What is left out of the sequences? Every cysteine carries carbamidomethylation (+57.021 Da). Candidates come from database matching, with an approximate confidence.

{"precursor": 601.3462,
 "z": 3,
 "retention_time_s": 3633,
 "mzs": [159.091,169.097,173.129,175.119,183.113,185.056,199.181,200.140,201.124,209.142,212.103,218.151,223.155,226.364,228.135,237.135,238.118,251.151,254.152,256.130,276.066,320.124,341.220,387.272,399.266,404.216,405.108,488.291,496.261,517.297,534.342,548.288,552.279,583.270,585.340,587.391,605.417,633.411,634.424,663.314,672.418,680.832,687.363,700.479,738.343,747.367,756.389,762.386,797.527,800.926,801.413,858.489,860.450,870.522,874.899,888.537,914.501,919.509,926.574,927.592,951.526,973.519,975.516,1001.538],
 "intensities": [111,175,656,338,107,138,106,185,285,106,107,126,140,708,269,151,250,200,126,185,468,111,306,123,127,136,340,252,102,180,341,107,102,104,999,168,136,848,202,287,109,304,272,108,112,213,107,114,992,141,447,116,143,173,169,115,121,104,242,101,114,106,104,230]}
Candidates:
  HIIGLVPASISEPPPFK 0.99
Monoisotopic mass: 1801.0138 Da
Precursor error: +1.6 ppm
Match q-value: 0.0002
Taxon: Homo sapiens
Neutral mass: 1801.017 Da
Matched peaks:
223.16	a2
238.12	PAS-H2O internal
251.15	b2
256.13	PAS internal
488.29	y4
534.34	b5
585.34	y5
605.42	a6
633.41	b6
801.41	y7
870.52	b9-H2O
888.54	b9
914.50	y8
1001.54	y9

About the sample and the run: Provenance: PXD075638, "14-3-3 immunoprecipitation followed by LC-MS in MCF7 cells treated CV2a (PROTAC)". Material from Homo sapiens was analysed. The study tests whether a molecular glue-based PROTAC (CV2a), linking a 14-3-3/ERα stabilizer to a VHL ligand, stabilizes the 14-3-3/ERα complex in cells. MCF7 cells were treated with vehicle (DMSO) or 10 µM CV2a for 6 or 24 h, and endogenous 14-3-3 was immunoprecipitated and its interactors were profiled by label-free LC-MS/MS. Conditions of this sample: strain: MCF7; material: cells; extract: pan-14-3-3 immunoprecipitation. Digestion of the proteins employed trypsin. Measured on Orbitrap Exploris 480 (HCD).